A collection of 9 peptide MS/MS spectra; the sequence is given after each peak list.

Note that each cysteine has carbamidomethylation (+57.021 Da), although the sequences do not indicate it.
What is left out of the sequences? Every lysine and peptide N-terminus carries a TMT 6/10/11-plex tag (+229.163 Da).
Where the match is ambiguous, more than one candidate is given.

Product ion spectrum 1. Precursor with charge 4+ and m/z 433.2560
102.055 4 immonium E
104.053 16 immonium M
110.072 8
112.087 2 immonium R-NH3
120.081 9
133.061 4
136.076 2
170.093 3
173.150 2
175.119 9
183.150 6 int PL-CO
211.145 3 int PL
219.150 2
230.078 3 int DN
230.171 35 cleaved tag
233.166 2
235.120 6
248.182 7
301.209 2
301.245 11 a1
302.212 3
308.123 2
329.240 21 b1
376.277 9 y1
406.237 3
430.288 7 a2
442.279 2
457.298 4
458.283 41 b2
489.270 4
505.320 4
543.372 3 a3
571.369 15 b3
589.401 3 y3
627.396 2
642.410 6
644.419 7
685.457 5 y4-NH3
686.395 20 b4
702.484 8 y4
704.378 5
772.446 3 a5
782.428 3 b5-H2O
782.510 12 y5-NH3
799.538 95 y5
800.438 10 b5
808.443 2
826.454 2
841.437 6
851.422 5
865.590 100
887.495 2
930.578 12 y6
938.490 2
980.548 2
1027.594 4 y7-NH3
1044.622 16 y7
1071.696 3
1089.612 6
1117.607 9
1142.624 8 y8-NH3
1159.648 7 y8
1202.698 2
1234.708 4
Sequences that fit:
* VELDNMPLRGK [very high]
Modifications: only the fixed ones
Formula: C70[13C]8H134N18[15N]2O21S
Share of listed intensity explained: 61%
Bonds covered: 9 of 10
Order not shown by the fragments: R9-G10

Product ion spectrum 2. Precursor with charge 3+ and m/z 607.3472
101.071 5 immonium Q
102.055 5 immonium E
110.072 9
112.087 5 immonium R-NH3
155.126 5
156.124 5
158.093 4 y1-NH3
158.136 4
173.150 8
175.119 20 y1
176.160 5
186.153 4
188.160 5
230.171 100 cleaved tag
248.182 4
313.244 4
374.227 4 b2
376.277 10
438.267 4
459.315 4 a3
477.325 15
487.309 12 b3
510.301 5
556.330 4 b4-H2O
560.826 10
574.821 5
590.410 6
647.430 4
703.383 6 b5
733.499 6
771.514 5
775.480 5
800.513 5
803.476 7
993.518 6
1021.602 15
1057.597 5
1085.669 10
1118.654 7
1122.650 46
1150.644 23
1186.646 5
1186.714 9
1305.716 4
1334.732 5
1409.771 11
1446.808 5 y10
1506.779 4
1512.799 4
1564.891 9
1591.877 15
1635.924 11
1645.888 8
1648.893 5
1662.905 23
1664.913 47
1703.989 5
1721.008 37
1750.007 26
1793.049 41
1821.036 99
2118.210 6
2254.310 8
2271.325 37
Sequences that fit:
* GSLSEQQEKVTR [high]
Modifications: only the fixed ones
Formula: C71[13C]8H136N20[15N]2O26
Share of listed intensity explained: 21%
Bonds covered: 4 of 11
Order not shown by the fragments: G1-S2, S4-E5, Q6-T11

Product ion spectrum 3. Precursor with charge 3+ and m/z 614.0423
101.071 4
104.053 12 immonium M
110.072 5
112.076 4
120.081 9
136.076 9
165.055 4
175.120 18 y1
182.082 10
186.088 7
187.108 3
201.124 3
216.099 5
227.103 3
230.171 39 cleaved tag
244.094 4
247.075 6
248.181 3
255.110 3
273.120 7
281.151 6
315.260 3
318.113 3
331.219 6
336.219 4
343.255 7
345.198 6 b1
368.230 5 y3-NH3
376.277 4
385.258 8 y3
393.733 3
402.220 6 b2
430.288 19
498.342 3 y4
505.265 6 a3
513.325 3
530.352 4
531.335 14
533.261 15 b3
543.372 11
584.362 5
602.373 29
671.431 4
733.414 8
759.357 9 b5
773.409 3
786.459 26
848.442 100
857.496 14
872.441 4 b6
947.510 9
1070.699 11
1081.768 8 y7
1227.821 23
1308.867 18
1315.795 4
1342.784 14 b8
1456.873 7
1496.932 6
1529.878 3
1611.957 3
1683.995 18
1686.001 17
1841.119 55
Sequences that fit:
* DGMPELLKLPLR [very high]
Modifications: only the fixed ones
Formula: C78[13C]8H148N18[15N]2O21S
Share of listed intensity explained: 22%
Bonds covered: 8 of 11
Order not shown by the fragments: P4-E5, L7-K8, P10-L11

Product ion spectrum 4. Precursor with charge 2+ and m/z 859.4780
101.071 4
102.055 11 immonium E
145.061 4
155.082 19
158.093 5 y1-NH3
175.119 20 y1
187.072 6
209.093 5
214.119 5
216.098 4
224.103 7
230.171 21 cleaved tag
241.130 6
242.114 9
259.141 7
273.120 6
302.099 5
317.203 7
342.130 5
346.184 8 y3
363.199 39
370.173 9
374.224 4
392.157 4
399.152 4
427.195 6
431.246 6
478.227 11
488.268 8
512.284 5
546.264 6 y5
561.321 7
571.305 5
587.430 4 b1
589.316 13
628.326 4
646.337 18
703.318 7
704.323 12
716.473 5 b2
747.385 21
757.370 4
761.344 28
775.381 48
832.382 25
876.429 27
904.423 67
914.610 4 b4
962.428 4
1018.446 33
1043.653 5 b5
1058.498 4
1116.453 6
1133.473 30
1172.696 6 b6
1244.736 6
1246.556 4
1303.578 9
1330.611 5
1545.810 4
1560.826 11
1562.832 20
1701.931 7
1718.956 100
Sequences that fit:
* KEVVEEAENGR [high]
Modifications: only the fixed ones
Formula: C67[13C]8H126N18[15N]2O25
Share of listed intensity explained: 12%
Bonds covered: 7 of 10
Order not shown by the fragments: A7-E8, N9-G10

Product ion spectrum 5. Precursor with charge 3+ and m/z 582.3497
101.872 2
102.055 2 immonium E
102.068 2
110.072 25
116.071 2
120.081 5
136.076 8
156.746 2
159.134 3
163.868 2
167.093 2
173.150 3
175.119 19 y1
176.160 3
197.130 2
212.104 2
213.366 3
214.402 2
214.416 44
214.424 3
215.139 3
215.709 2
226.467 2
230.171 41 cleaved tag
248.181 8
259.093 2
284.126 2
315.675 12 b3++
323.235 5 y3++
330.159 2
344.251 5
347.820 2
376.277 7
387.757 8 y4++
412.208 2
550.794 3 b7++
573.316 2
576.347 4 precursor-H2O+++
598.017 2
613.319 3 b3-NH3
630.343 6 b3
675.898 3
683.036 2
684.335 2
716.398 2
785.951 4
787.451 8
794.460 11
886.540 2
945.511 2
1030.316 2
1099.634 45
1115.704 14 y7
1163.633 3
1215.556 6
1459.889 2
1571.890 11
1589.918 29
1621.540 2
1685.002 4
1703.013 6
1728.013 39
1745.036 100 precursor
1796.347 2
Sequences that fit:
* REDLVEEIKR [high]
Modifications: only the fixed ones
Formula: C70[13C]8H135N19[15N]2O23
Share of listed intensity explained: 39%
Bonds covered: 4 of 9
Order not shown by the fragments: R1-D3, L4-E6, I8-K9

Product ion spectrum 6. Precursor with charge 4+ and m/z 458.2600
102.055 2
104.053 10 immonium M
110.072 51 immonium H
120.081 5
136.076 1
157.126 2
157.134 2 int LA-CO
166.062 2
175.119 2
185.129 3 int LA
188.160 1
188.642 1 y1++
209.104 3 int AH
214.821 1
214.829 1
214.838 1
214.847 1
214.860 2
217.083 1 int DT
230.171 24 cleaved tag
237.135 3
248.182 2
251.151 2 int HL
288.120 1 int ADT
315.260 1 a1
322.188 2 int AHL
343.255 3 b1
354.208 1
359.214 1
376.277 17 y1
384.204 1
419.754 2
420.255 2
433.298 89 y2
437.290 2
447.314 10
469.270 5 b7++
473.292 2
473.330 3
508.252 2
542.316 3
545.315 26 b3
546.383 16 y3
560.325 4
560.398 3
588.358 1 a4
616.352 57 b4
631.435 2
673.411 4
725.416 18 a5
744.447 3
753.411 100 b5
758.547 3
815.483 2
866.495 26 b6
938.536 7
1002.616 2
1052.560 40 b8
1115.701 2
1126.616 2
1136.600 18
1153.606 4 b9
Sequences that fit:
* ISDAHLADTMIGK [very high]
Modifications: only the fixed ones
Formula: C74[13C]8H138N18[15N]2O24S
Share of listed intensity explained: 82%
Bonds covered: 11 of 12
Order not shown by the fragments: S2-D3

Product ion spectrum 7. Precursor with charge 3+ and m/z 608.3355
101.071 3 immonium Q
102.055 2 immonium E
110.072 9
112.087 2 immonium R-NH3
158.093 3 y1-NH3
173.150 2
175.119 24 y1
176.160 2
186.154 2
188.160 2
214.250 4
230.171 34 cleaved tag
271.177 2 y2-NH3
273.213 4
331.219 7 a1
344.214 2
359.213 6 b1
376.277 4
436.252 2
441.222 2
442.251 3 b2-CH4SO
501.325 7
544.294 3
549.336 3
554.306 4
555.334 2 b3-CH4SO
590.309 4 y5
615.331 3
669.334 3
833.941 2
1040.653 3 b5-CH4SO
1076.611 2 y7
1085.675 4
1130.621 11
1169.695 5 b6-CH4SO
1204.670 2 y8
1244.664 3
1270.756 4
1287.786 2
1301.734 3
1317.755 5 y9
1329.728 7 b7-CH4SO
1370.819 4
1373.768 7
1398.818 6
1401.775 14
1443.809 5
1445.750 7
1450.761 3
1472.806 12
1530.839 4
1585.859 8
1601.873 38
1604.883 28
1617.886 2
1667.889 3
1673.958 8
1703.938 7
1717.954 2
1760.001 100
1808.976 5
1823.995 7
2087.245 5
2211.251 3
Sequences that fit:
* EM(ox)IQKECAAIR [high]
Modifications: oxidation on M2
Formula: C71[13C]8H137N19[15N]2O23S2
Share of listed intensity explained: 24%
Bonds covered: 6 of 10
Order not shown by the fragments: K5-E6, C7-I10

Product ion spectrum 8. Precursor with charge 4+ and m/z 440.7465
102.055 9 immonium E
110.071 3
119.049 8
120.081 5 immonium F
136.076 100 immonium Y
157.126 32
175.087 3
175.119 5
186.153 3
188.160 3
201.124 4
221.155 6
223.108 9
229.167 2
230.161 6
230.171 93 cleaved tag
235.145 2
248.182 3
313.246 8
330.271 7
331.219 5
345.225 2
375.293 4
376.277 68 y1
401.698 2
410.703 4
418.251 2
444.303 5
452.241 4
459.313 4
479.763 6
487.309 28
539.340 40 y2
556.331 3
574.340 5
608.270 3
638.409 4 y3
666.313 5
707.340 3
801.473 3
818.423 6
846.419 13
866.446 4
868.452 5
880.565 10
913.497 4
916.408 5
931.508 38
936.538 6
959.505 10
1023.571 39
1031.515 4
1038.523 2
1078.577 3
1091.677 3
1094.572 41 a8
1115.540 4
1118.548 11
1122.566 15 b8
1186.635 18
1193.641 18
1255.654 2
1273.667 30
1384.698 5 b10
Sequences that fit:
* LSSQFENSVYK [high]
Modifications: only the fixed ones
Formula: C74[13C]8H128N16[15N]2O24
Share of listed intensity explained: 47%
Bonds covered: 3 of 10
Order not shown by the fragments: L1-S8

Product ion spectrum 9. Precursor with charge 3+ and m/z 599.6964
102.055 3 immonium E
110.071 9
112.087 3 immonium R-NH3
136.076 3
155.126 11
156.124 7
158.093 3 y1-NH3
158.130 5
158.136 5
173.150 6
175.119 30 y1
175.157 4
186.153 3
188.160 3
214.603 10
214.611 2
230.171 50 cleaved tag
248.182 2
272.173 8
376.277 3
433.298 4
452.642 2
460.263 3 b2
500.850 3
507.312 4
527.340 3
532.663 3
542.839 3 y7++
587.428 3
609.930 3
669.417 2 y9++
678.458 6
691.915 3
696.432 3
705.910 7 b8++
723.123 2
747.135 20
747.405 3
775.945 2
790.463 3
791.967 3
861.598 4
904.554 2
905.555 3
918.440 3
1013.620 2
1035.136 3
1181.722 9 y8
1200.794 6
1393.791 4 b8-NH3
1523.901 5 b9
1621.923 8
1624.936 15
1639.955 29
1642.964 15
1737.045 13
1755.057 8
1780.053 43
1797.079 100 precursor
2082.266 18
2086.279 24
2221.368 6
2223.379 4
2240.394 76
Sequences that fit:
* TERPPNKEIVR [high]
Modifications: only the fixed ones
Formula: C73[13C]8H139N21[15N]2O22
Share of listed intensity explained: 34%
Bonds covered: 6 of 10
Order not shown by the fragments: T1-E2, P5-E8

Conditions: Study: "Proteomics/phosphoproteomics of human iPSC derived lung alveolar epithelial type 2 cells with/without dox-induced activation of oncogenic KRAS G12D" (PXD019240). Taxonomy: Homo sapiens. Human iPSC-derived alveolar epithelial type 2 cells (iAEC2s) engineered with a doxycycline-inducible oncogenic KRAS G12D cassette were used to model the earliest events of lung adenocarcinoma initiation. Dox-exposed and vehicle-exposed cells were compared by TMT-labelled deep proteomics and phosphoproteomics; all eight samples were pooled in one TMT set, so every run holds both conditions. Protein digestion was performed with trypsin. Instrument = Q Exactive HF-X. Fragment m/z values are singly charged equivalents where a charge could be assigned, and as recorded otherwise.